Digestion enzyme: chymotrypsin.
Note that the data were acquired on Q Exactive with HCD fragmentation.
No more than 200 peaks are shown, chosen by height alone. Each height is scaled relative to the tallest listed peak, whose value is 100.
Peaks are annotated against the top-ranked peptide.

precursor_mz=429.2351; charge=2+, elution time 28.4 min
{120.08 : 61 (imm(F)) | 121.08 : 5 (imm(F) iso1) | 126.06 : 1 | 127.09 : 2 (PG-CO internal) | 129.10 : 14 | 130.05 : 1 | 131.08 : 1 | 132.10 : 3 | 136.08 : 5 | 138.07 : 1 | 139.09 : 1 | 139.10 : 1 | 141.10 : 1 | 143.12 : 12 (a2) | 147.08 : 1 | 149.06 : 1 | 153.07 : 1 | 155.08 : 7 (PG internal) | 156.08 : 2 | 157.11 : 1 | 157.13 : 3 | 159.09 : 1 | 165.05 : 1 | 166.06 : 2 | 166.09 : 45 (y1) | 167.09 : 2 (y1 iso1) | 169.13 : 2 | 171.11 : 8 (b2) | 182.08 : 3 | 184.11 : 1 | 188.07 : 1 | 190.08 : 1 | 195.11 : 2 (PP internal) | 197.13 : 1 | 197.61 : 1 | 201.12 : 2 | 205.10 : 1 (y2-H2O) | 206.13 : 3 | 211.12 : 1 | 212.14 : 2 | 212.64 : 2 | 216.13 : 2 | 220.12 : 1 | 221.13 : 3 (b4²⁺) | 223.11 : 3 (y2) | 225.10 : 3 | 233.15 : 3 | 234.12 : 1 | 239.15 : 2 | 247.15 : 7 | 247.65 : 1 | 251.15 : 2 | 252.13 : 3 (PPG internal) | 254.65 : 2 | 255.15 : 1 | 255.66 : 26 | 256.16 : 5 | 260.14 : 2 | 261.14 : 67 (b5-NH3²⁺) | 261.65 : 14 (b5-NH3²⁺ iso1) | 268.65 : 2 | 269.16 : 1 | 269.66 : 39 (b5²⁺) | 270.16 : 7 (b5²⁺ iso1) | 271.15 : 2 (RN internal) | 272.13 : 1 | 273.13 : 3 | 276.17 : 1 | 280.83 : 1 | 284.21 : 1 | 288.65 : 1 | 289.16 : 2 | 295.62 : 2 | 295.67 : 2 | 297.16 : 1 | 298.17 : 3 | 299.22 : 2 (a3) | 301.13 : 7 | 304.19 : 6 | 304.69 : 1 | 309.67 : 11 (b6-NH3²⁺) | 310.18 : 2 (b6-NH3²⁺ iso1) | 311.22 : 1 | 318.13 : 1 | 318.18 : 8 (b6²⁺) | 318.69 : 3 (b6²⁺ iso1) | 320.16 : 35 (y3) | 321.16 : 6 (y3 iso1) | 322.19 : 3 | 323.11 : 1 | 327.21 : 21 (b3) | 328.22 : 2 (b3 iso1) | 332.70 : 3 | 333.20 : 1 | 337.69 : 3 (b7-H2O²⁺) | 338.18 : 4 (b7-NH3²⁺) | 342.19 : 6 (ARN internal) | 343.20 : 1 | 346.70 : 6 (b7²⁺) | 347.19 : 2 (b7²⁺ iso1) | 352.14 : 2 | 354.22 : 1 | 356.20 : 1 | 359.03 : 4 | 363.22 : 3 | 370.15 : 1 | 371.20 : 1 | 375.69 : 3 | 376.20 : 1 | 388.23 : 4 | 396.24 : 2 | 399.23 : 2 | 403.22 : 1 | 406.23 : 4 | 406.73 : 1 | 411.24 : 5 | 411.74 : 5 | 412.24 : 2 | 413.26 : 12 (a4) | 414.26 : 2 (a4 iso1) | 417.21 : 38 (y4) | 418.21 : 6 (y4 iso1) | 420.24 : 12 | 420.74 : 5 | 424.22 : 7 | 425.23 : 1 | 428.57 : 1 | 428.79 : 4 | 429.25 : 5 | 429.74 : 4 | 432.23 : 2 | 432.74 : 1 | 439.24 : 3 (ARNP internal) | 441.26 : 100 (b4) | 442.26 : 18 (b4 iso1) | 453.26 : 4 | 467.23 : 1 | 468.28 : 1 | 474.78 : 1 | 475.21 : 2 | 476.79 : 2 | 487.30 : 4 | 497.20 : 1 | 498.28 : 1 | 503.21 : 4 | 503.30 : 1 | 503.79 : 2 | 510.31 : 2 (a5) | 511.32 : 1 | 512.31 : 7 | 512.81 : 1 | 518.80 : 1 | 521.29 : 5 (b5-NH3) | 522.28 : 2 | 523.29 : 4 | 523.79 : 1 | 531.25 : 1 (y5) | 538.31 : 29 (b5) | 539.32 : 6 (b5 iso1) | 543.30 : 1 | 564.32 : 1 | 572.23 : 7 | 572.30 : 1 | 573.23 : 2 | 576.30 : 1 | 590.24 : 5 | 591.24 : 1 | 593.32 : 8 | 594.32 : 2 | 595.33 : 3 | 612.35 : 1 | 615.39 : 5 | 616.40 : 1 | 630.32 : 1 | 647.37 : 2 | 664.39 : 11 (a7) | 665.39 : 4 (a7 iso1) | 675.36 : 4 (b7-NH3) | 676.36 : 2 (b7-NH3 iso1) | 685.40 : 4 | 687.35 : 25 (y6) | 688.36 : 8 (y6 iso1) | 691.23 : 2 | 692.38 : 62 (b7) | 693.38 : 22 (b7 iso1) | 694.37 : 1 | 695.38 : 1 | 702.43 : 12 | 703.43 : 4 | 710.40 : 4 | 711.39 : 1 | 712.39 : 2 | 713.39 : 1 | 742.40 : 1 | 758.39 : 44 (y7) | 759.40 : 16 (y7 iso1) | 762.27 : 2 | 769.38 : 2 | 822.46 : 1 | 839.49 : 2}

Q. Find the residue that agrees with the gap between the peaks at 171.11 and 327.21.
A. The residue mass of arginine (R) is 156.10, which matches the gap of 156.10.

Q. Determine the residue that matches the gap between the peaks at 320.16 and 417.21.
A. The gap equals 97.05 and corresponds to proline (P), which has a residue mass of 97.05.

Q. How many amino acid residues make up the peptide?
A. 8 amino acid residues.

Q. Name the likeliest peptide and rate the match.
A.
- VARNPPGF | very strong, 99%

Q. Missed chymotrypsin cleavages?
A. No missed cleavages.